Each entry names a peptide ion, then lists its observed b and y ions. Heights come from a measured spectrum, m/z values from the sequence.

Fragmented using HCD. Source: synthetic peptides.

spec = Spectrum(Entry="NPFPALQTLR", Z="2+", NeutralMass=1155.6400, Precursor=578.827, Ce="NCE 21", peaks={212.103: (1500, "b2"), 359.171: (4800, "b3"), 389.251: (200, "y3"), 399.745: (1200, "y7 2+"), 473.279: (5000, "y8 2+"), 517.309: (500, "y4"), 521.806: (1700, "y9 2+"), 630.393: (400, "y5"), 701.430: (400, "y6"), 798.483: (10000, "y7"), 945.552: (1200, "y8")})

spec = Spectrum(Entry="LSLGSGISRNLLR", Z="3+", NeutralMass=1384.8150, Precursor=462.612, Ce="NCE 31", peaks={175.119: (800, "y1"), 201.123: (1200, "b2"), 464.788: (400, "y8 2+"), 508.304: (1000, "y9 2+"), 536.815: (6699, "y10 2+"), 593.357: (8799, "y11 2+"), 628.366: (700, "b7"), 636.873: (10000, "y12 2+"), 1098.627: (100, "b11")})

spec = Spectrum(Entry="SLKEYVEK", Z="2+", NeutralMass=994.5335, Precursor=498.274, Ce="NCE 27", peaks={147.113: (6499, "y1"), 201.123: (3101, "b2"), 276.155: (2000, "y2"), 329.218: (500, "b3"), 375.224: (1700, "y3"), 398.216: (8901, "y6 2+"), 425.221: (100, "b7 2+"), 454.758: (3101, "y7 2+"), 458.261: (1400, "b4"), 538.287: (2000, "y4"), 621.324: (1300, "b5"), 667.330: (6001, "y5"), 720.393: (1600, "b6"), 795.425: (10000, "y6"), 849.435: (1899, "b7"), 908.509: (200, "y7")})

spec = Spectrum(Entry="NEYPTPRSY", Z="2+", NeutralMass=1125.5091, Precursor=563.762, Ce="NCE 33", peaks={182.081: (400, "y1"), 244.093: (3301, "b2"), 360.687: (1000, "y6 2+"), 407.156: (1700, "b3"), 429.709: (200, "b7 2+"), 442.219: (300, "y7 2+"), 522.267: (1500, "y4"), 623.315: (700, "y5"), 720.367: (10000, "y6"), 883.431: (2500, "y7")})

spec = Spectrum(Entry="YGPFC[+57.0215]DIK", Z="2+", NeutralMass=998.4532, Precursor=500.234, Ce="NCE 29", peaks={147.113: (1801, "y1"), 221.092: (2200, "b2"), 260.197: (5801, "y2"), 318.145: (200, "b3"), 375.224: (400, "y3"), 390.191: (10000, "y6 2+"), 418.702: (1500, "y7 2+"), 535.254: (2400, "y4"), 682.323: (3701, "y5"), 740.271: (500, "b6"), 779.376: (5400, "y6"), 836.397: (8101, "y7")})